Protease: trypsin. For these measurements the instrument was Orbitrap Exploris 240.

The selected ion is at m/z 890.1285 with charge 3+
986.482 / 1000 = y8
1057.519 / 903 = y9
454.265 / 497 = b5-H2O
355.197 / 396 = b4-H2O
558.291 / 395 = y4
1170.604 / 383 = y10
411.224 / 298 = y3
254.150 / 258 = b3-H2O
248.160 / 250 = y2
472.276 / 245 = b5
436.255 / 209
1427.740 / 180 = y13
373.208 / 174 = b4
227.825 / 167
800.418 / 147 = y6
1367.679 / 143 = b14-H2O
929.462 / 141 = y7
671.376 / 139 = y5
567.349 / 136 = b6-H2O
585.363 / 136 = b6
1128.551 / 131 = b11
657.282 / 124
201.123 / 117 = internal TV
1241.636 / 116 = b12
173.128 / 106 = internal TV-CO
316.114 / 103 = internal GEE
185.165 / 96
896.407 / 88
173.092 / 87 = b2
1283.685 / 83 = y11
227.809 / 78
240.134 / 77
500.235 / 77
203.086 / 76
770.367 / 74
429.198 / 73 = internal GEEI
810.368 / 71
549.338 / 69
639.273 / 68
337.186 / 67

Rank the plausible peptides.
* ATVTVIEDQGNLGSLLAGEEIFYTK	99%

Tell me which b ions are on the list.
b2, b4, b5, b6, b11 and b12.

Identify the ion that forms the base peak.
Identity of m/z 986.482: y8 - the last 8 residues (GEEIFYTK), charge 1+.